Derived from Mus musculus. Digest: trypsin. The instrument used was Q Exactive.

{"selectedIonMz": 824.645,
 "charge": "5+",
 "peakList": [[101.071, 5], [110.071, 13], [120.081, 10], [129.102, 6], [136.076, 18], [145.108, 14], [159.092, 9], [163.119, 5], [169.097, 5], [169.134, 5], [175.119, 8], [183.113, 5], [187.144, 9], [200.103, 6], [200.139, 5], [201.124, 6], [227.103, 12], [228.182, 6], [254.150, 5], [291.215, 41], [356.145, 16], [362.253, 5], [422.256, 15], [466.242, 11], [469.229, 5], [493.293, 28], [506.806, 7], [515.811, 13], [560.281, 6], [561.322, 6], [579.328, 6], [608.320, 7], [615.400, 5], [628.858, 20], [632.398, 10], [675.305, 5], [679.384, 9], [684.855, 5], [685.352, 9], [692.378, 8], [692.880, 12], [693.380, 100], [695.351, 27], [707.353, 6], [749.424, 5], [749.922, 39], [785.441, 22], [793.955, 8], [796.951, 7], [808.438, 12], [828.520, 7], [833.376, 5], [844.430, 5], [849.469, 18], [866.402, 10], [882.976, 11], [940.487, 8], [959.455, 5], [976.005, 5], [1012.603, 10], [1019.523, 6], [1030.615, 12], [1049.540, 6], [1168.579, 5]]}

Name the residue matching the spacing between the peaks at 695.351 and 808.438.
With a residue mass of 113.084, leucine or isoleucine (L/I) matches the gap of 113.087.

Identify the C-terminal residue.
The residue is lysine (K).

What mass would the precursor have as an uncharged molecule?
4118.189 Da; that is (m/z − 1.00728) times 5.

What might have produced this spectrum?
(+144.10)-QSK(+144.10)PVTTPEEIAQVATISAN(+0.98)GDK(+144.10)DIGNIISDAMK(+144.10)
Match confidence: 95%

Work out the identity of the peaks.
- 693.38: b10(2+)
- 291.22: y1
- 749.92: b11(2+)
- 493.29: y3
- 695.35: y5
- 785.44: b12(2+)
- 628.86: b9(2+)
- 849.47: b13(2+)
- 356.15: internal PEE
- 422.26: y2
- 145.11: cleaved tag
- 515.81: b7(2+)
- 808.44: y6
- 227.10: internal PE
- 1030.62: b7
- 882.98: y14(2+)
- 1012.60: b7-H2O
- 632.40: b3
- 940.49: y15(2+)
- 828.52: b5
- 608.32: y4
- 796.95: y12(2+)
- 506.81: b7-H2O(2+)
- 201.12: internal VT
- 560.28: internal N(+0.98)GDK(+144.10)
- 1019.52: y17(2+)
- 200.10: internal AQ
- 469.23: internal PEEI
- 183.11: internal VT-H2O
- 101.07: imm(Q)
- 976.01: y16(2+)

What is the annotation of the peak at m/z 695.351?
Ion: y5. m/z: 695.351. Corresponds to the last 5 residues (SDAMK), charge 1+.

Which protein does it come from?
60 kDa heat shock protein, mitochondrial (Hspd1, P63038), residues 158 to 191.

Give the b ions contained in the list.
b3, b5, b7, b9, b10, b11, b12 and b13.